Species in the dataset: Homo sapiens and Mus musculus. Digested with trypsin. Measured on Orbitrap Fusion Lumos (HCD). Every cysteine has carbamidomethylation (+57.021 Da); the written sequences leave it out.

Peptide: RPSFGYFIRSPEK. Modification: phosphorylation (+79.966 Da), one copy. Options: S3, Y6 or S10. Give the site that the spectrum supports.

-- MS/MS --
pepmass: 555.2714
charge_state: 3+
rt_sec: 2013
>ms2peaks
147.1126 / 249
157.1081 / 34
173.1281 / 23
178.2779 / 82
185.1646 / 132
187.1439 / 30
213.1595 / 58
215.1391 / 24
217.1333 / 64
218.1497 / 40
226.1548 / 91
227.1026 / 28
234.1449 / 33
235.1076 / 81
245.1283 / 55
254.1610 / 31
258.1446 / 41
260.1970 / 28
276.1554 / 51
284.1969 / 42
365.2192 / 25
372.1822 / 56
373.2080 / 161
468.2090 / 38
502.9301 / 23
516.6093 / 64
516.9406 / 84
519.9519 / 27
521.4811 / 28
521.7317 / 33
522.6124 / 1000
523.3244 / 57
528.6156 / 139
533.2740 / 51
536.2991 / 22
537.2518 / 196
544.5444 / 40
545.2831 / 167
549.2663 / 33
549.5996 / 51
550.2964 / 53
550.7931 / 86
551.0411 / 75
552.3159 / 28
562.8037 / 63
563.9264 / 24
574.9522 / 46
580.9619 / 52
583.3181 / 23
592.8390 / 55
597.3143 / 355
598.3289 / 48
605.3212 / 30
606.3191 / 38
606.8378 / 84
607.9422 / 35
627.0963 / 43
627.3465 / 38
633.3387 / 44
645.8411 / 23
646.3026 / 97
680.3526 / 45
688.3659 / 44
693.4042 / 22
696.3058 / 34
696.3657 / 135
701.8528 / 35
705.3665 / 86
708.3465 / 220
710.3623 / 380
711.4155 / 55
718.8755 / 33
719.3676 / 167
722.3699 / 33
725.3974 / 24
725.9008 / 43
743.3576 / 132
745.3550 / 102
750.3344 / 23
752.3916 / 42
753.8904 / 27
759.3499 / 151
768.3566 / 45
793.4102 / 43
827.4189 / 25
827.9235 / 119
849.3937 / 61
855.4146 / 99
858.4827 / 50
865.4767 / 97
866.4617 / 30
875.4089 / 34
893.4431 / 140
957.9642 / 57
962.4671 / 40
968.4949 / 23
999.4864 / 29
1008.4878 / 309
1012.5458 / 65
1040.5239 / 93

Site assignment: S10 (RPSFGYFIRS(ph)PEK). Compatible with b9++ at 562.8037, b6 at 708.3465 and b7 at 855.4146: S10. Not compatible: Y6. Ion(s) b5 at 545.2831, b6 at 708.3465 and b7 at 855.4146: match for S10, no match for S3.

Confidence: 99%
Peak labels:
147.1126	y1
227.1026	internal-PE
235.1076	internal-SF
254.1610	b2
258.1446	y2-H2O
276.1554	y2
373.2080	y3
522.6124	precursor-H3PO4+++
545.2831	b5
549.2663	precursor-H2O+++
549.5996	precursor-NH3+++
562.8037	b9++
597.3143	b10-H3PO4++
598.3289	y5-H3PO4
645.8411	b11-H3PO4++
646.3026	b10++
680.3526	a6
696.3058	y5
705.3665	y12-H3PO4++
708.3465	b6
710.3623	b12-H3PO4++
711.4155	y6-H3PO4
759.3499	b12++
827.4189	a7
855.4146	b7
858.4827	y7-H3PO4
968.4949	b8